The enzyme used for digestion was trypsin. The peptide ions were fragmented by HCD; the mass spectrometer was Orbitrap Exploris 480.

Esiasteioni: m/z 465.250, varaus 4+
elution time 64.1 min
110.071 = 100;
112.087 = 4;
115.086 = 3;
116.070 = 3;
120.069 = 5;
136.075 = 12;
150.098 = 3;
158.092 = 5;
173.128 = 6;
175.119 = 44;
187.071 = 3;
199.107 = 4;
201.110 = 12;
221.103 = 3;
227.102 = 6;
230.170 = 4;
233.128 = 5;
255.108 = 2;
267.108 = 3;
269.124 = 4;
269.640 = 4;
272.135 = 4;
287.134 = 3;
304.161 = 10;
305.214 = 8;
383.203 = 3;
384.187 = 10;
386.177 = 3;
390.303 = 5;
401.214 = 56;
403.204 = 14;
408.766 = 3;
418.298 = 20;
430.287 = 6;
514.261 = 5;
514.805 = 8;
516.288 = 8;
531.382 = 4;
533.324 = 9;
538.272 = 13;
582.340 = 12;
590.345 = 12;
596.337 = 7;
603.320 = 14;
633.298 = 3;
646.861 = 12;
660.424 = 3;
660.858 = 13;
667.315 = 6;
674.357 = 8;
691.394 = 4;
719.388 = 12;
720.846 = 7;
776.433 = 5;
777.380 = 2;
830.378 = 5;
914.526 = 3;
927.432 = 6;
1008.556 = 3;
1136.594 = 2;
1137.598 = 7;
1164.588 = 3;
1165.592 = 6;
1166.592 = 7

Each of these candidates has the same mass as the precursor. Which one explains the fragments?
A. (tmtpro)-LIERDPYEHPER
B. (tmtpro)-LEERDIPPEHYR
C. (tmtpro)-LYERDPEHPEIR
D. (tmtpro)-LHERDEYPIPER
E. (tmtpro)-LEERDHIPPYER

Pick A, (tmtpro)-LIERDPYEHPER. Number of matched b and y ions: 17 for A, 3 for B, 3 for C, 6 for D and 4 for E.

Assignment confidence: 0.99
Labelled peaks: 175.119 (y1), 304.161 (y2), 401.214 (y3), 201.110 (y3^2), 538.272 (y4), 269.640 (y4^2), 667.315 (y5), 830.378 (y6), 927.432 (y7), 720.846 (y11^2), 418.298 (b1), 531.382 (b2), 660.424 (b3), 408.766 (b4^2), 514.805 (b6^2), 596.337 (b7^2), 660.858 (b8^2), 158.092 (y1-17), 287.134 (y2-17), 383.203 (y3-18), 384.187 (y3-17), 914.526 (b5-17), 390.303 (a1), 199.107 (PE-28 internal), 227.102 (PE internal), 267.108 (EH internal), 272.135 (RD internal), 514.261 (IERD internal), 110.071 (H immonium), 112.087 (R-17 immonium), 136.075 (Y immonium), 305.214 (intact tag)
Likely also present: (tmtpro)-LDGEASINNR/3 at m/z 464.92, with 403.204 (y3), 516.288 (y4), 533.324 (b2), 590.345 (b3), 603.320 (y5), 674.357 (y6), 719.388 (b4)